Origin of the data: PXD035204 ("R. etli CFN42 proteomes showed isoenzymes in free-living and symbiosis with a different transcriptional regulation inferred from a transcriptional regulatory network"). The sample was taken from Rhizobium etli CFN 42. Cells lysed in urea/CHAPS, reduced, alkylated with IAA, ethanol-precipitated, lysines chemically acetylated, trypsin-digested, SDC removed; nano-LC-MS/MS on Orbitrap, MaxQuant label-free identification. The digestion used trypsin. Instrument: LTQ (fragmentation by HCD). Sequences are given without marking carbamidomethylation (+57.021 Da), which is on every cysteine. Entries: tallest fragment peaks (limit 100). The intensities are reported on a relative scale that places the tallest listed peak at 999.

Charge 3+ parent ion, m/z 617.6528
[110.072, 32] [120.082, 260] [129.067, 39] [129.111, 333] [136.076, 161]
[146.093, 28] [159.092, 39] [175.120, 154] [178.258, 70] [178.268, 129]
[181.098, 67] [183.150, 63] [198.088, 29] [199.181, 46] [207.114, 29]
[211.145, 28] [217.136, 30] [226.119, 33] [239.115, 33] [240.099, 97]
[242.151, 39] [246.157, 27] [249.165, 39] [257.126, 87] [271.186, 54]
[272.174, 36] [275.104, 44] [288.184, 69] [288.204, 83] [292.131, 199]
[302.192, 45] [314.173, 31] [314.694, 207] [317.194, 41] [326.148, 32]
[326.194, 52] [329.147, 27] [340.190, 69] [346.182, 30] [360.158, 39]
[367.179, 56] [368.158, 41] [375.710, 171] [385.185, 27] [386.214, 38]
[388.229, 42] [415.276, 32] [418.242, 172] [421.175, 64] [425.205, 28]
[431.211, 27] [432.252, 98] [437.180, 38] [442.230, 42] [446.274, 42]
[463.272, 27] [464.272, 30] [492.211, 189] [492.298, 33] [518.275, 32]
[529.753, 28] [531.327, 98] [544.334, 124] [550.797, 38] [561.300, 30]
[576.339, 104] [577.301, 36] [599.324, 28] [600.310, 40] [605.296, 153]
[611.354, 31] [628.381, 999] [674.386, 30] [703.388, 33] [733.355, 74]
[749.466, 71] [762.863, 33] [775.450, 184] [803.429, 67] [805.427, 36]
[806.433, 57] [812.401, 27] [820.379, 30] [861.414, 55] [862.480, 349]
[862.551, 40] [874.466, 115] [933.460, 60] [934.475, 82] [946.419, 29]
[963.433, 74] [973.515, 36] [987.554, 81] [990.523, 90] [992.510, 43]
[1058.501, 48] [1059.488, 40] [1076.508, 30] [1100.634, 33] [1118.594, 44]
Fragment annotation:
ion	m/z
y1	175.120
y2	246.157
y3	317.194
y4	418.242
y5	531.327
y6	628.381
y6^2	314.694
y7	775.450
y7^2	388.229
y8	862.480
y10	1118.594
b2	292.131
b3	421.175
b4	492.211
b5	605.296
b6	733.355
b7	861.414
b9	1076.508
y6-17	611.354
y9-17	973.515
y10-18^2	550.797
b2-17	275.104
b9-18	1058.501
b9-17	1059.488
a5	577.301
PI-28 internal	183.150
PI internal	211.145
IQ internal	242.151
QQ internal	257.126
EAI internal	314.173
QEA internal	329.147
QQQ internal	385.185
QEAI internal	442.230
immonium F	120.082
immonium Y	136.076
Peptide candidates: {"YQEAIQQQSFPITAAR": "99%"}
Mods: none
Elemental formula: C82H127N23O26
Theoretical neutral mass: 1849.9323 Da
Intensity explained: 53%
Cleavages seen: 14 of 15
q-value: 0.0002
From protein: non-specific protein-tyrosine kinase (pssP, Q2K589)
Protein positions: 419-434
Taxon: Rhizobium etli
Residues whose order the peaks leave open: Y1-Q2